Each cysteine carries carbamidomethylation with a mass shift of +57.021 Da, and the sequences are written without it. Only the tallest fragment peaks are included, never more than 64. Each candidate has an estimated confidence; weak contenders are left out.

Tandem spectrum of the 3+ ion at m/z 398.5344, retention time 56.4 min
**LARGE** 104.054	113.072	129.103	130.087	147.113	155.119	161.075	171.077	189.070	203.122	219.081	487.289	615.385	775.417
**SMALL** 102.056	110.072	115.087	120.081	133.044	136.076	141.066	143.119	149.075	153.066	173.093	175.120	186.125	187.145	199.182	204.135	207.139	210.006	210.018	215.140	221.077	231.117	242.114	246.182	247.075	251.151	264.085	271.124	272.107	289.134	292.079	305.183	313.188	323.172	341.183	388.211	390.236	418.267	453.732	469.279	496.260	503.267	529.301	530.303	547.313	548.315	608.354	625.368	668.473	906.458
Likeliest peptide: GMVMCKPGSVK
Posterior probability: 99%
Next best: none close
Formula: C49H88N14O14S3 | Monoisotopic mass: 1192.5767 Da | Share of listed intensity explained: 42% | Bonds covered: 8 of 10 | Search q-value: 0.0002 | Observed mass: 1192.581 Da | Order taken from the database: G1-M2, G8-S9
Ion assignments:
* 104.054 = immonium M
* 129.103 = y(1)-H2O
* 130.087 = y(1)-NH3
* 133.044 = immonium C(cam)
* 147.113 = y(1)
* 161.075 = a(2)
* 189.070 = b(2)
* 242.114 = internal PGS
* 246.182 = y(2)
* 341.183 = internal PGSV
* 388.211 = y(7) 2+
* 390.236 = y(4)
* 453.732 = y(8) 2+
* 469.279 = y(5)-H2O
* 487.289 = y(5)
* 503.267 = y(9) 2+
* 615.385 = y(6)
* 775.417 = y(7)
* 906.458 = y(8)

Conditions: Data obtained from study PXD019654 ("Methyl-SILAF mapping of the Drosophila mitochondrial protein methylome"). Sample species: Drosophila melanogaster. Cleaved with trypsin. These are HCD spectra.